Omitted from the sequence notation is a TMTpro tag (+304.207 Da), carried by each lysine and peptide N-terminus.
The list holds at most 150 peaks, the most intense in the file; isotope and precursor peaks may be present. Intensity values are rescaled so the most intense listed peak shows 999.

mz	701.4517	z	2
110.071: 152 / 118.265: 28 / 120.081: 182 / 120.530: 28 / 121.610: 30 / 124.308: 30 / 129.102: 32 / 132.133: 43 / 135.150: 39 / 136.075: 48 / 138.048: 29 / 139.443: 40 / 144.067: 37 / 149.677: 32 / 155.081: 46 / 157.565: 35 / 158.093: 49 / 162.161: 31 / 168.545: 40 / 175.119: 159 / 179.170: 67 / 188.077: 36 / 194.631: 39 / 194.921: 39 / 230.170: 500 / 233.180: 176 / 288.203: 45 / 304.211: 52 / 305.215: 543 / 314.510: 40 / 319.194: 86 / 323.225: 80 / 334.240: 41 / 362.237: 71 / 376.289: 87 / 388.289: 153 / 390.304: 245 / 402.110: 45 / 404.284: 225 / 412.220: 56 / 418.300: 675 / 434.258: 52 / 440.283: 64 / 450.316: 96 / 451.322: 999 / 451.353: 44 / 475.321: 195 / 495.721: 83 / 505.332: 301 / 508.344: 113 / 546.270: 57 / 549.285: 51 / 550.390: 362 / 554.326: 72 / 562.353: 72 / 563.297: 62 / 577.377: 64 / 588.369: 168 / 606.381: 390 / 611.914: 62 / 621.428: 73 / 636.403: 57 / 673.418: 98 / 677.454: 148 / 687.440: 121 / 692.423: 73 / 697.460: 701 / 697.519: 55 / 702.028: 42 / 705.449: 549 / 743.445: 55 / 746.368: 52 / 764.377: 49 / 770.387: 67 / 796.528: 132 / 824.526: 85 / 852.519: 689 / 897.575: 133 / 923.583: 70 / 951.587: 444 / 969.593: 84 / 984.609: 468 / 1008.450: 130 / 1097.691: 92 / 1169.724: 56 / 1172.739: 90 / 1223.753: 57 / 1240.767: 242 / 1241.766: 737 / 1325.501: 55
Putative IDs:
1. LSTVFVK [secure, 99%]
Modifications: only the fixed ones | Precursor error: +0.0 ppm | Matched intensity: 55% | Backbone bonds with an ion: 6 of 6 | Source protein: Microtubule-actin cross-linking factor 1, isoforms 6/7 (Macf1, Q69ZZ9) | Taxon: Mus musculus | Precursor neutral mass: 1400.889 Da
Interpreted peaks: 120.081 = imm. F; 135.150 = reporter ion; 305.215 = whole tag; 390.304 = a_1; 418.300 = b_1; 440.283 = y_5-18^2+; 451.322 = y_1; 505.332 = b_2; 550.390 = y_2; 588.369 = b_3-18; 606.381 = b_3; 677.454 = a_4; 687.440 = b_4-18; 697.460 = y_3; 705.449 = b_4; 796.528 = y_4; 824.526 = a_5; 852.519 = b_5; 897.575 = y_5; 951.587 = b_6; 984.609 = y_6

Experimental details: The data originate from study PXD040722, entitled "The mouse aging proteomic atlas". Sampled organism(s): Mus musculus. Recorded for this sample: strain: C57BL/6J; genotype: wild type; mixed in run: ages 6, 15, 24 and 30 months. Cleaved with trypsin. Acquisition was done on Orbitrap Fusion Lumos.